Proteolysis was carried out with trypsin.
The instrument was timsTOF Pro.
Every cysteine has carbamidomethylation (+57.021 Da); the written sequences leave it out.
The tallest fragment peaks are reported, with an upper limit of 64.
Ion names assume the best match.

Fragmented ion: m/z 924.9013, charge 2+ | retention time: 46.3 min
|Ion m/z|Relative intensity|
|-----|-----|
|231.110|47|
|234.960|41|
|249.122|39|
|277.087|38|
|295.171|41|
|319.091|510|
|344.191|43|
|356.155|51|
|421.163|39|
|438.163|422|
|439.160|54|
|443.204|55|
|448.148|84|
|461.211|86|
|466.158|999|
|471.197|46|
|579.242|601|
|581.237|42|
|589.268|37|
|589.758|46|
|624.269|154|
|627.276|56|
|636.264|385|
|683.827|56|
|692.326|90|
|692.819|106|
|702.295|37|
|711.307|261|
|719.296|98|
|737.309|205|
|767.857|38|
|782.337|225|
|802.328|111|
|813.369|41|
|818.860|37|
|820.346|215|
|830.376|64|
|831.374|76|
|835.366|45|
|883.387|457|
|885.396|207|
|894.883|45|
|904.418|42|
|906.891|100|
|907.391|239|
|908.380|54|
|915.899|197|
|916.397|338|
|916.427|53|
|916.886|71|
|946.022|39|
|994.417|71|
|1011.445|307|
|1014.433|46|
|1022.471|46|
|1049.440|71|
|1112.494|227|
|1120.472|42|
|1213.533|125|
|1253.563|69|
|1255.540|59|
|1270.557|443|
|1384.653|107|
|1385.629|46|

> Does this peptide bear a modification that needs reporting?
Yes, the following: acetylation on the N-terminus and oxidation on M1.

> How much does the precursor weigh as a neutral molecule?
The expression (m/z − 1.00728) × 2 evaluates to 1847.788 Da.

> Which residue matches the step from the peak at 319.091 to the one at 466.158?
Observed difference: 147.067. Matching residue: phenylalanine (F). Residue mass: 147.068.

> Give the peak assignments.
461.211 → y4
624.269 → y5 +Y
711.307 → y6 +S
782.337 → y7 +A
883.387 → y8 +T
1011.445 → y9 +Q
1112.494 → y10 +T
1213.533 → y11 +T
1270.557 → y12 +G
692.326 → y13^2+ +L
830.376 → y15^2+ +EF
319.091 → b2 +(ac)-M(ox)E
466.158 → b3 +F
579.242 → b4 +L
636.264 → b5 +G
737.309 → b6 +T
443.204 → y4-18
994.417 → y9-17
627.276 → y12-17^2+
448.148 → b3-18
719.296 → b6-18
820.346 → b7-18
1049.440 → b9-18
1120.472 → b10-18
438.163 → a3
915.899 → prec-18^2+
916.397 → prec-17^2+

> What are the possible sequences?
(ac)-M(ox)EFLGTTQTASYCGPK, 99%

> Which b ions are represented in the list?
b2, b3, b4, b5 and b6.

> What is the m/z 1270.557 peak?
The ion observed at m/z 1270.557 is y12. It represents the last 12 residues (GTTQTASYCGPK), charge 1+.

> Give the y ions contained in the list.
y4, y5, y6, y7, y8, y9, y10, y11, y12, y13 and y15.